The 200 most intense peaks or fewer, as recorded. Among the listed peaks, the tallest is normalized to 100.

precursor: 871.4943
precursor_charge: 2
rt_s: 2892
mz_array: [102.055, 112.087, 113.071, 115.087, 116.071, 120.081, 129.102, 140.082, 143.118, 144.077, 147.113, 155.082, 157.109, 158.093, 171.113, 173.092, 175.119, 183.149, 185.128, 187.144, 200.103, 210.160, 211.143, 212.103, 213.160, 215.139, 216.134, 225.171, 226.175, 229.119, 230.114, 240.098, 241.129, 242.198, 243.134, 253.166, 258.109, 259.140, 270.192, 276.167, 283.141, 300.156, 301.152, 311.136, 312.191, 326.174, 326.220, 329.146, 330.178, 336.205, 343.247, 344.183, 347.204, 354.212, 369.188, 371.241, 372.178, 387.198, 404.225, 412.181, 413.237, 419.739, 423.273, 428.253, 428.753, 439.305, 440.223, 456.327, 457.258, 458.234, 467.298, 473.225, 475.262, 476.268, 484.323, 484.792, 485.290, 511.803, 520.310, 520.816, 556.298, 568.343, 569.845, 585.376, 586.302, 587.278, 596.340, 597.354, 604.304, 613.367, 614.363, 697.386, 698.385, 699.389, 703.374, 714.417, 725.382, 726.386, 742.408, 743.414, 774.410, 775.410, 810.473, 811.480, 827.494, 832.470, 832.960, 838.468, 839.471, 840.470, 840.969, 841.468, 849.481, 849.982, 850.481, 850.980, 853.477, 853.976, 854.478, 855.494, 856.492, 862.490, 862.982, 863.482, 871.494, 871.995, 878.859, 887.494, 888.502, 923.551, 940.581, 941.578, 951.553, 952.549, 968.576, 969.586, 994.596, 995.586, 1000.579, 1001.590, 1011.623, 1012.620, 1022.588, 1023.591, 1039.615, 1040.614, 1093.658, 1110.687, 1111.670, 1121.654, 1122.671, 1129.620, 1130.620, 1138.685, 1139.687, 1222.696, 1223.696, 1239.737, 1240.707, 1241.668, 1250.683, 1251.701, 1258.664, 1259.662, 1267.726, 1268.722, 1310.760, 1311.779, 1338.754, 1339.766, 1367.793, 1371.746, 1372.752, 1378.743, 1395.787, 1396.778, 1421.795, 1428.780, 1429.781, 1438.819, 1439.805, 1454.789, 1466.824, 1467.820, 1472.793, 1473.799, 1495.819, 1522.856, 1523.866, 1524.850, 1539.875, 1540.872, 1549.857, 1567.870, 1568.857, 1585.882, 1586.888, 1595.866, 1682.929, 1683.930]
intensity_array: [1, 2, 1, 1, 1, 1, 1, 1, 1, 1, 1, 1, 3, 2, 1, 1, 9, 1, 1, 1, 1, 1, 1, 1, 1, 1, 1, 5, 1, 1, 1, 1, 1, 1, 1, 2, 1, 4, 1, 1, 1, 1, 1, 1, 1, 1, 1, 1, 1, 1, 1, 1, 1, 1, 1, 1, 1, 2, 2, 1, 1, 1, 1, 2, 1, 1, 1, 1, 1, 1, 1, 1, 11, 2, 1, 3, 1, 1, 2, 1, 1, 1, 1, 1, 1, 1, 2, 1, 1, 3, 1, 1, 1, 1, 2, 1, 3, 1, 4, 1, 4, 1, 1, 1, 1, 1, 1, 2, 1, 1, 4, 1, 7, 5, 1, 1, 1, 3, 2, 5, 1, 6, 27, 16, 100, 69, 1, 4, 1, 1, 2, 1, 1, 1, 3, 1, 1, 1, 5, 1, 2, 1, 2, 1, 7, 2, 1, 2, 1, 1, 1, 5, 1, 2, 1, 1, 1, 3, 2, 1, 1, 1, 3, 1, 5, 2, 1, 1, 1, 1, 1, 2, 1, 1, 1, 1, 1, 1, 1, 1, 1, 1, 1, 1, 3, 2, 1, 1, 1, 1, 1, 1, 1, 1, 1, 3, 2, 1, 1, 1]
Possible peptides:
1. RLTLEELLAVEAGATR (prob. 99%)
Mods: none | Molecular formula: C75H132N22O25 | Calculated monoisotopic mass: 1740.9734 Da | Precursor mass error: +0.4 ppm | Backbone bonds with an ion: 15 of 15 | Residues whose order the peaks leave open: none
Fragment ions: 175.119 y1, 276.167 y2, 347.204 y3, 404.225 y4, 475.262 y5, 604.304 y6, 703.374 y7, 774.410 y8, 887.494 y9, 1000.579 y10, 1129.620 y11, 1258.664 y12, 1371.746 y13, 1472.793 y14, 1585.882 y15, 270.192 b2, 371.241 b3, 484.323 b4, 613.367 b5, 742.408 b6, 855.494 b7, 968.576 b8, 484.792 b8(2+), 1039.615 b9, 520.310 b9(2+), 1138.685 b10, 569.845 b10(2+), 1267.726 b11, 1338.754 b12, 1395.787 b13, 1466.824 b14, 1567.870 b15, 157.109 y1-18, 158.093 y1-17, 259.140 y2-17, 330.178 y3-17, 387.198 y4-17, 458.234 y5-17, 587.278 y6-17, 1454.789 y14-18, 253.166 b2-17, 354.212 b3-17, 467.298 b4-17, 596.340 b5-17, 725.382 b6-17, 838.468 b7-17, 951.553 b8-17, 1022.588 b9-17, 1121.654 b10-17, 1549.857 b15-18, 242.198 a2, 343.247 a3, 456.327 a4, 585.376 a5, 714.417 a6, 827.494 a7, 940.581 a8, 1011.623 a9, 1110.687 a10, 1239.737 a11, 1310.760 a12, 1367.793 a13, 1438.819 a14, 1539.875 a15, 862.490 precursor-18(2+), 862.982 precursor-17(2+), 871.494 precursor(2+), 143.118 AV-28 internal, 155.082 AT-18 internal, 171.113 AV internal, 173.092 AT internal, 185.128 LA internal, 187.144 LT-28 internal, 200.103 AGA internal, 212.103 GAT-18 internal, 215.139 LT internal, 229.119 VE internal, 230.114 GAT internal, 240.098 EAG-18 internal, 243.134 LE internal, 258.109 EAG internal, 300.156 AVE internal, 301.152 AGAT internal, 326.174 TLE-18 internal, 329.146 EAGA internal, 344.183 TLE internal, 372.178 LEE internal, 413.237 LAVE internal, 473.225 TLEE internal, 102.055 imm E, 112.087 imm R-17, 476.268 y5+i, 485.290 b8(2+)+i, 520.816 b9(2+)+i, 726.386 b6-17+i, 743.414 b6+i, 775.410 y8+i, 839.471 b7-17+i, 856.492 b7+i, 863.482 precursor-17(2+)+i, 871.995 precursor(2+)+i, 888.502 y9+i, 941.578 a8+i, 952.549 b8-17+i, 969.586 b8+i, 1001.590 y10+i, 1012.620 a9+i, 1023.591 b9-17+i, 1040.614 b9+i, 1130.620 y11+i, 1139.687 b10+i, 1259.662 y12+i, 1268.722 b11+i, 1339.766 b12+i, 1372.752 y13+i, 1467.820 b14+i, 1473.799 y14+i, 1540.872 a15+i, 1586.888 y15+i

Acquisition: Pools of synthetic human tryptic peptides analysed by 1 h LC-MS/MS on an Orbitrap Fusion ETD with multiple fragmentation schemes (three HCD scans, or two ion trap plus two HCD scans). Fragmented using HCD. Sample: chemically synthesised peptides.